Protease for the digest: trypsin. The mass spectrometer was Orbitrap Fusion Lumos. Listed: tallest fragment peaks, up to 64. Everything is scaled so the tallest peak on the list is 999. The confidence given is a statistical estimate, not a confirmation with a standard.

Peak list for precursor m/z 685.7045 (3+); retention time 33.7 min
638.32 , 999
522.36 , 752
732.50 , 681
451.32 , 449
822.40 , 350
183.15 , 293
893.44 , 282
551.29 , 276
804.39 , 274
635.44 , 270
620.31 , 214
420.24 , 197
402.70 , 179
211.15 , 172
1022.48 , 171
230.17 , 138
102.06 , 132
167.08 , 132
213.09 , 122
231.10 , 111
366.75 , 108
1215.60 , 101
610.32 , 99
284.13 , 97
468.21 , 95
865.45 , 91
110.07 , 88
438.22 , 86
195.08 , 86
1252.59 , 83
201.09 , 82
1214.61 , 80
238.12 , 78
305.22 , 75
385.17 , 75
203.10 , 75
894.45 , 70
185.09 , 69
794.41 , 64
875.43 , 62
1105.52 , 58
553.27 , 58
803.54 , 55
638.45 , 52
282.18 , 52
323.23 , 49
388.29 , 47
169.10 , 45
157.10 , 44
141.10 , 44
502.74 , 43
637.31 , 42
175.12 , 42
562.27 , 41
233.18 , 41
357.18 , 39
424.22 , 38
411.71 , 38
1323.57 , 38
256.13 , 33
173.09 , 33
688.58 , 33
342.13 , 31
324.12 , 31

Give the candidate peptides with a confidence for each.
1) (tmtpro)-DMSPSAETEAPLAK(tmtpro), probability 99%

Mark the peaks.
imm(E) (102.06), int. AP-CO (141.10), int. SP-CO (157.10), int. SP-H2O (167.08), int. AP (169.10), int. AE-CO (173.09), int. PL-CO (183.15), int. SP (185.09), int. AE (201.09), int. ET-CO (203.10), int. PL (211.15), int. ET-H2O (213.09), int. ET (231.10), int. PSA-H2O (238.12), int. PSA (256.13), int. APL (282.18), intact tag (305.22), y4++ (366.75), int. PSAE (385.17), b1 (420.24), y1 (451.32), y2 (522.36), b2 (551.29), a3 (610.32), b3-H2O (620.31), y3 (635.44), b3 (638.32), y4 (732.50), a5 (794.41), y5 (803.54), b5-H2O (804.39), b5 (822.40), a6 (865.45), b6-H2O (875.43), b6 (893.44), b7 (1022.48), b8-H2O (1105.52), b9 (1252.59)

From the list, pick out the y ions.
y1, y2, y3, y4 and y5.

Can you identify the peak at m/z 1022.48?
Ion: b7. m/z: 1022.48. Corresponds to the first 7 residues (DMSPSAE), charge 1+.